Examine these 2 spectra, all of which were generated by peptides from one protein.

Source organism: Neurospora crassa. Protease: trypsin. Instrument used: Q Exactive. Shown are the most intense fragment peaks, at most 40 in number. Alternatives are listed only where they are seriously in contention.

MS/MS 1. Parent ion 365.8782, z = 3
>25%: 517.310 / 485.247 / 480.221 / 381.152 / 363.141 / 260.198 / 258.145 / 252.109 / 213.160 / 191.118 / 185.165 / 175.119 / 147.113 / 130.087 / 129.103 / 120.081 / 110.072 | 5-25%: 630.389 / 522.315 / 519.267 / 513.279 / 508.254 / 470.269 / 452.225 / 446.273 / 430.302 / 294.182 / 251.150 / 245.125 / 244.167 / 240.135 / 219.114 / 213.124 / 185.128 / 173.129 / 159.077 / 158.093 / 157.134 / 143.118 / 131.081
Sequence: HNEVVSAVIK (very high, 99%)
Peak assignments:
Imm-H: 110.072
y1: 147.113
b3: 381.152
y1-H2O: 129.103
b3-H2O: 363.141
b2: 252.109
y1-NH3: 130.087
b4: 480.221
int. VSA: 258.145
y2: 260.198
a4: 452.225
int. VSA-H2O: 240.135
y4: 430.302

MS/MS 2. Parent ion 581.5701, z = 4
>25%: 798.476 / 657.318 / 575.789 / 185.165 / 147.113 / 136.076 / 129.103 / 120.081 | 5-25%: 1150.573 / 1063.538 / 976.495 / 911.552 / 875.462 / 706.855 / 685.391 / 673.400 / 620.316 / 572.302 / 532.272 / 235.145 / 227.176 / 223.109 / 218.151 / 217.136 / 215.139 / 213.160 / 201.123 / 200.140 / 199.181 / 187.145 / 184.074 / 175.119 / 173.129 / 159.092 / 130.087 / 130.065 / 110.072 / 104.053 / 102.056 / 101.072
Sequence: AKDLGSLLLVYSSTSDREGLAK (very high, 99%)
Peak assignments:
Imm-Y: 136.076
y1-H2O: 129.103
y12++: 657.318
y11++: 575.789
int. LV-CO: 185.165
y1: 147.113
b8: 798.476
b7: 685.391
y1-NH3: 130.087
y11: 1150.573
y2: 218.151
y2-NH3: 201.123
y10: 1063.538
y10++: 532.272
y13++: 706.855
y9: 976.495
y6: 673.400
y8: 875.462
Imm-E: 102.056
b6: 572.302
int. LV: 213.160
b2: 200.140
int. LL: 227.176
b9: 911.552
int. LL-CO: 199.181

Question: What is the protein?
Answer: Coatomer subunit beta' (NCU07319, Q7SA43).

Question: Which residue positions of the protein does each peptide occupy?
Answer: HNEVVSAVIK (318-327), AKDLGSLLLVYSSTSDREGLAK (695-716).

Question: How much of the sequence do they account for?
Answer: The peptides include 32 of the 858 residues of the protein (4%).